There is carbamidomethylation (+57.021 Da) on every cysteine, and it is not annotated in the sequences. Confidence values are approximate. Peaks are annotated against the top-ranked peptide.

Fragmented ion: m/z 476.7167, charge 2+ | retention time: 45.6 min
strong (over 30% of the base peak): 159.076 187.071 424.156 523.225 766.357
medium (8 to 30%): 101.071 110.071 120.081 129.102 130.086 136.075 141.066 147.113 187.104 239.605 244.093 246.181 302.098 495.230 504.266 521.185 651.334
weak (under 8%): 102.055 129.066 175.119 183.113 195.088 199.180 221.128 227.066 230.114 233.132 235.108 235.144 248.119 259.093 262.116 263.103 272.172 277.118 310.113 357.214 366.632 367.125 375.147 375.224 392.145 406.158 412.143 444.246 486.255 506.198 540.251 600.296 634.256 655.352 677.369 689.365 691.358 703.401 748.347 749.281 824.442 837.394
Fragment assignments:
y1 +K	147.113
y3 +DI	375.224
y4 +E	504.266
y5 +F	651.334
y6 +D	766.357
b2 +GE	187.071
b3 +D	302.098
y1-H2O	129.102
y1-NH3	130.086
y3-H2O	357.214
y4-H2O	486.255
y6-H2O	748.347
a2	159.076
int. DF-CO	235.108
int. DF	263.103
int. FE	277.118
int. EDF	392.145
int. EDFE	521.185
immonium E	102.055
immonium F	120.081
Ranked matches:
* GEDFEDIK (prob. 99%)
Chemical formula: C41H61N9O17
Monoisotopic mass: 951.4185 Da
Precursor error: +0.3 ppm
Matched intensity: 54%
Bond coverage: 5 of 7
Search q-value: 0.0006
Taxon: Bacteroides thetaiotaomicron
Measured neutral mass: 951.419 Da
Residues whose order the peaks leave open: G1-E2, D6-I7

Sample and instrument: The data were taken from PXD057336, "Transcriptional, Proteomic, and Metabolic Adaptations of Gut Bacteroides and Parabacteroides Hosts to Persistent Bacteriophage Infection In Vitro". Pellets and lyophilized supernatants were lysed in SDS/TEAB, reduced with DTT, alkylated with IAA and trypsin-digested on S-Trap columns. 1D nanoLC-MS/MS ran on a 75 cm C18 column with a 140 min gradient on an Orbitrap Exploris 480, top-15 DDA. The proteins underwent trypsin digestion. MS/MS on Orbitrap Exploris 480, fragmentation by HCD.